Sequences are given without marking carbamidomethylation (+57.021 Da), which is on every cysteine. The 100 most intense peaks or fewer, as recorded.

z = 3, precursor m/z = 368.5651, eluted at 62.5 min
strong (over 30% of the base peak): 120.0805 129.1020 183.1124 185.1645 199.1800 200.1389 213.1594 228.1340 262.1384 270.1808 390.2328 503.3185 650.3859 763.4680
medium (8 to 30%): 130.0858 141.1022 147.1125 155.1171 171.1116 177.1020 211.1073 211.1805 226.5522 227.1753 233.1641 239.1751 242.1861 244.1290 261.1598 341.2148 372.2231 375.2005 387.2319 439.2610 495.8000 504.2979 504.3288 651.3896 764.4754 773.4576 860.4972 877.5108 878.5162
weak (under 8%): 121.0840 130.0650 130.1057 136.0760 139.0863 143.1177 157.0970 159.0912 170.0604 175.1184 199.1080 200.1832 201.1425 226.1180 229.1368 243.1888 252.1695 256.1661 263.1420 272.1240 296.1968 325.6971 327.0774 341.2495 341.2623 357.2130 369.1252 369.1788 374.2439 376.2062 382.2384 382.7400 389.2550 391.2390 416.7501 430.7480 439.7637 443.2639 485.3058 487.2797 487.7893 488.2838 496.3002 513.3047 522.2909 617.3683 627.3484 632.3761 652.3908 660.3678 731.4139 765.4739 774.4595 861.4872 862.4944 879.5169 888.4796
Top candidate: LLNLFLKDK
Assignment confidence: confident, 99%
Close rivals: nothing close
Chemical formula: C53H90N12O13 | Calculated mass: 1102.6750 Da | Bond coverage: 8 of 8 | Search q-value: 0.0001 | From protein: Sodium ion-translocating decarboxylase, beta subunit (Ferpe_1633, H9UDU9) | Protein positions: 315-323 | Precursor neutral mass: 1102.673 Da
Identified fragments:
  120.0805 Imm-F
  121.0840 Imm-F iso1
  129.1020 y1-18
  130.0858 y1-17
  130.1057 y1-18 iso1
  147.1125 y1
  199.1800 a2
  200.1832 a2 iso1
  227.1753 b2
  244.1290 y2-18
  262.1384 y2
  263.1420 y2 iso1
  325.6971 y5^2
  341.2148 b3
  357.2130 internal-LKD
  372.2231 y3-18
  374.2439 internal-LFL
  375.2005 internal-NLF
  376.2062 internal-NLF iso1
  382.2384 y6^2
  382.7400 y6^2 iso1
  389.2550 internal-FLK
  390.2328 y3
  391.2390 y3 iso1
  430.7480 y7-17^2
  439.2610 y7^2
  439.7637 y7^2 iso1
  485.3058 y4-18
  488.2838 internal-LNLF
  495.8000 y8^2
  496.3002 y8^2 iso1
  503.3185 y4
  632.3761 y5-18
  650.3859 y5
  651.3896 y5 iso1
  652.3908 y5 iso2
  763.4680 y6
  764.4754 y6 iso1
  765.4739 y6 iso2
  877.5108 y7
  878.5162 y7 iso1
  879.5169 y7 iso2

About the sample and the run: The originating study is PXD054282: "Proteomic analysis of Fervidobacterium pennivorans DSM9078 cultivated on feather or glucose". This sample is of Fervidobacterium pennivorans DSM 9078 origin. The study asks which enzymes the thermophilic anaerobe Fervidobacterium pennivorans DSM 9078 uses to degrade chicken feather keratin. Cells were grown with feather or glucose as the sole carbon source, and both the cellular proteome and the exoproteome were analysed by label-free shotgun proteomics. The sample: strain: DSM 9078; genome: CP003260. The digest was prepared with trypsin. Instrument of acquisition: Orbitrap Exploris 480.